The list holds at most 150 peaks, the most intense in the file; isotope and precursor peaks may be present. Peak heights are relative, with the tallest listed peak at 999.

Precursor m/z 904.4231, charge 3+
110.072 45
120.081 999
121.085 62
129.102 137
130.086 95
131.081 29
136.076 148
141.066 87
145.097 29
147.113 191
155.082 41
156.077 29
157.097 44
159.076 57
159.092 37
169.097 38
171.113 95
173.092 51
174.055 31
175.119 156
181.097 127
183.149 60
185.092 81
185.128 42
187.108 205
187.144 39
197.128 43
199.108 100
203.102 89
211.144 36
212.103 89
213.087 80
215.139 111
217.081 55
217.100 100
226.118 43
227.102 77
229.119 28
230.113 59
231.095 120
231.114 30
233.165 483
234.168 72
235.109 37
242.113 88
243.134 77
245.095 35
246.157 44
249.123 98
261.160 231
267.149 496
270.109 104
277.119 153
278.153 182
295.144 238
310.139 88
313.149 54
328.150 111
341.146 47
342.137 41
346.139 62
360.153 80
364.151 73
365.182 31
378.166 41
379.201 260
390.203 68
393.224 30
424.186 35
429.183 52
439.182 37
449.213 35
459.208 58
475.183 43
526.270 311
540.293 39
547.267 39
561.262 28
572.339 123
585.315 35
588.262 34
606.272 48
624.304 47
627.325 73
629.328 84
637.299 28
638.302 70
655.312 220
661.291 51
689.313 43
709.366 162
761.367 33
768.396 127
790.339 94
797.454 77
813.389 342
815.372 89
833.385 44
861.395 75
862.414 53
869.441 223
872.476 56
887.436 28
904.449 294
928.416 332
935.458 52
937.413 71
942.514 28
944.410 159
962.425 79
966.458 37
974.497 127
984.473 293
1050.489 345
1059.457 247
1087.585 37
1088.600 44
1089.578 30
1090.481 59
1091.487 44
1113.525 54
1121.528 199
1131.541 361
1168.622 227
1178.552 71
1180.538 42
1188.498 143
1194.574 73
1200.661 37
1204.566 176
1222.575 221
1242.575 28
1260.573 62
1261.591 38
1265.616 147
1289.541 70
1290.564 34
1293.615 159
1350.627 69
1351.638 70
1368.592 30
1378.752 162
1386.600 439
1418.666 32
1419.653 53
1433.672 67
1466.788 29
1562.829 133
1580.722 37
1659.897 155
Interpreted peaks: 120.081: immonium F, 233.165: a2, 1131.541: y9, 1050.489: b8, 526.270: y4, 984.473: y8, 379.201: y3, 261.160: b2, 869.441: y7, 1222.575: b10, 655.312: y5, 1121.528: b9, 147.113: y1, 278.153: y2, 1204.566: b10-18, 709.366: b5, 1293.615: b11, 277.119: internal FE, 136.076: immonium Y, 1265.616: a11, 129.102: y1-18, 181.097: y3-18^2, 768.396: y6, 215.139: internal TL, 199.108: internal PE-28, 249.123: internal FT, 130.086: y1-17, 212.103: internal TAG-18, 141.066: internal GT-18, 360.153: internal TEF-18, 227.102: internal PE, 243.134: internal LE, 1194.574: a10, 364.151: internal FDT, 234.168: a2+i, 1351.638: b12+i, 638.302: b11-18^2, 1350.627: b12, 390.203: b3, 1433.672: b13-18, 1260.573: y10, 121.085: immonium F+i, 346.139: internal FDT-18, 230.113: internal TAG, 459.208: internal DTLE, 159.076: internal GT, 217.081: internal DT, 1113.525: y9-18, 935.458: b7, 173.092: internal AT, 197.128: internal TL-18, 378.166: internal TEF, 155.082: internal AT-18, 187.144: internal TL-28, 1580.722: b14, 966.458: y8-18, 449.213: internal EYR, 231.114: internal FT-18, 145.097: internal AT-28, 131.081: internal GT-28, 1242.575: y10-18, 637.299: y5-18, 561.262: b9^2
Matches: {"LFEYRPEDATAGTEFDTLEFTMK": "confident"}
Modifications: none | Formula: C122H179N27O41S | Theoretical neutral mass: 2710.2472 Da | Precursor mass error: +0.1 ppm | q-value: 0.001 | From protein: DNA-directed RNA polymerases I and III subunit RPAC1 (LOC118275900, A0A9R0DE77) | Order taken from the database: L1-F2, Y4-R5, P6-E7

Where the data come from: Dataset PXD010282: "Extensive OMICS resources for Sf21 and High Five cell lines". Species in the dataset: Spodoptera frugiperda and Trichoplusia ni. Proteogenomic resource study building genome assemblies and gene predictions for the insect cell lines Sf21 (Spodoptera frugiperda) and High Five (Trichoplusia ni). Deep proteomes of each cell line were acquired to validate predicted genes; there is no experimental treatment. Proteolysis: trypsin. Fragments with a clear isotope pattern were recalculated as singly charged ions.